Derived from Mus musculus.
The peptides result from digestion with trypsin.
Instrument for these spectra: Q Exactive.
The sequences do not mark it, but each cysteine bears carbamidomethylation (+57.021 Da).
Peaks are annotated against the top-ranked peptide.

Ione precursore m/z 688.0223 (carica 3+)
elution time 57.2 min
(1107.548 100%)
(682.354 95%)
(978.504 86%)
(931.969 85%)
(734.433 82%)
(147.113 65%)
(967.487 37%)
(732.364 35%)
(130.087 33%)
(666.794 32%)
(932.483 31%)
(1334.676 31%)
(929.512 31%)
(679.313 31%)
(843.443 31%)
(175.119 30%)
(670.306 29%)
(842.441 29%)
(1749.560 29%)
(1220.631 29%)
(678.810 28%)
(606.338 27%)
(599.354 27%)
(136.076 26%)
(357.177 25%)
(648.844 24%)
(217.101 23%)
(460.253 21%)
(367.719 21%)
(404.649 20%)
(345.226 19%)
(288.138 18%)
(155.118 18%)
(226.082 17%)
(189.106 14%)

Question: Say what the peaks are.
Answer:
y1-NH3	130.087
y1	147.113
int. IEN	357.177
y6²⁺	367.719
b6	599.354
prec-NH3³⁺	682.354
y12²⁺	732.364
y6	734.433
b8	842.441
b8 iso1	843.443
y16²⁺	931.969
y17²⁺	967.487
y8	978.504
y9	1107.548
y10	1220.631
y11	1334.676

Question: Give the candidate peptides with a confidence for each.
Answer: {"KAGTQIENIEEDFRNGLK": "99%"}

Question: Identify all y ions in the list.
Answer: y1, y6, y8, y9, y10, y11, y12, y16 and y17.